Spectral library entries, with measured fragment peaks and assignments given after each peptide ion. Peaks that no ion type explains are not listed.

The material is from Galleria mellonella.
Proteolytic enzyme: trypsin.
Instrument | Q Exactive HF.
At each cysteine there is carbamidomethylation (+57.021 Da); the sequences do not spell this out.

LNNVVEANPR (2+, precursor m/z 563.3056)
200.139	4	a(2)
201.088	7	int(EA)
211.108	8	b(2)-NH3
212.104	4	int(NP)
214.119	4	int(NV)
228.135	28	b(2)
229.094	10	int(NN)
229.117	4	int(VE)
255.145	14	y(2)-NH3
272.172	12	y(2)
325.152	6	b(3)-NH3
328.161	4	int(NNV)
342.178	29	b(3)
369.190	5	y(3)-NH3
386.216	4	y(3)
413.252	5	a(4)
441.245	6	b(4)
457.253	29	y(4)
568.283	4	y(5)-H2O
586.295	42	y(5)
685.364	100	y(6)
784.432	23	y(7)
898.474	30	y(8)
995.484	4	y(9)-NH3
Match confidence: 99%